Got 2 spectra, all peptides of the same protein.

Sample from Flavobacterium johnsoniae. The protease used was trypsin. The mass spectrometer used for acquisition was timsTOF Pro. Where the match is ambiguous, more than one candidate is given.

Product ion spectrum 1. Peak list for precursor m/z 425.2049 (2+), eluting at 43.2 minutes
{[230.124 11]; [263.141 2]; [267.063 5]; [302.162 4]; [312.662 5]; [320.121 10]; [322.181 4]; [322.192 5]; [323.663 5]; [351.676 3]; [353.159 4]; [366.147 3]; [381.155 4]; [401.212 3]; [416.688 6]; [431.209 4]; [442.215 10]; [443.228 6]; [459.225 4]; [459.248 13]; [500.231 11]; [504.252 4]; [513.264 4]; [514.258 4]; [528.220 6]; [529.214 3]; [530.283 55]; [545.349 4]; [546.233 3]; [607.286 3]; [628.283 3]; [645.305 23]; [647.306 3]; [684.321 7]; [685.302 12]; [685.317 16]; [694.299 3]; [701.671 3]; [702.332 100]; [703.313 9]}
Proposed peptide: FGDAHFR
Match probability: 0.99
Fragment matches:
{[230.124 11] none; [263.141 2] none; [267.063 5] none; [302.162 4] none; [312.662 5] none; [320.121 10] b3; [322.181 4] none; [322.192 5] y2; [323.663 5] none; [351.676 3] y6^2; [353.159 4] none; [366.147 3] none; [381.155 4] none; [401.212 3] none; [416.688 6] p-NH3^2; [431.209 4] none; [442.215 10] y3-NH3; [443.228 6] none; [459.225 4] none; [459.248 13] y3; [500.231 11] none; [504.252 4] none; [513.264 4] y4-NH3; [514.258 4] none; [528.220 6] b5; [529.214 3] none; [530.283 55] y4; [545.349 4] none; [546.233 3] none; [607.286 3] none; [628.283 3] y5-NH3; [645.305 23] y5; [647.306 3] none; [684.321 7] y6-H2O; [685.302 12] y6-NH3; [685.317 16] none; [694.299 3] none; [701.671 3] none; [702.332 100] y6; [703.313 9] none}

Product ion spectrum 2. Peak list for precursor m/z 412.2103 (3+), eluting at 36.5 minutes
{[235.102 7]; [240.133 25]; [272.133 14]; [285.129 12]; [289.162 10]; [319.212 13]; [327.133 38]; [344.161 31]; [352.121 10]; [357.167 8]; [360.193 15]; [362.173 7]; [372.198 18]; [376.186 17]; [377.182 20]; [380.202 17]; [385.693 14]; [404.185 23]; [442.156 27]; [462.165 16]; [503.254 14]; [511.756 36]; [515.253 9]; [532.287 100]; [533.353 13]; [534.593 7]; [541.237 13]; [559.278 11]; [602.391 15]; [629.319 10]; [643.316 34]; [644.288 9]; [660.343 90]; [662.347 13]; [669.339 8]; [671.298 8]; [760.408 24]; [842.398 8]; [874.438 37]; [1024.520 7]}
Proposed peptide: NVFDVQKDNR
Match probability: 0.99
Fragment matches:
{[235.102 7] none; [240.133 25] none; [272.133 14] y2-NH3; [285.129 12] none; [289.162 10] y2; [319.212 13] none; [327.133 38] none; [344.161 31] b3-NH3; [352.121 10] none; [357.167 8] none; [360.193 15] none; [362.173 7] int. VFD; [372.198 18] none; [376.186 17] none; [377.182 20] none; [380.202 17] y6^2; [385.693 14] none; [404.185 23] y3; [442.156 27] none; [462.165 16] none; [503.254 14] none; [511.756 36] none; [515.253 9] y4-NH3; [532.287 100] y4; [533.353 13] none; [534.593 7] none; [541.237 13] none; [559.278 11] none; [602.391 15] none; [629.319 10] none; [643.316 34] y5-NH3; [644.288 9] none; [660.343 90] y5; [662.347 13] none; [669.339 8] none; [671.298 8] none; [760.408 24] none; [842.398 8] none; [874.438 37] y7; [1024.520 7] none}

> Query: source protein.
Porin (SAMN05444388_101124, A0A1M5FVJ1).

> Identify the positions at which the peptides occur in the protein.
NVFDVQKDNR (38-47), FGDAHFR (175-181).

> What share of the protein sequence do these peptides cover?
Sequence coverage is 4% (17 of 483 residues).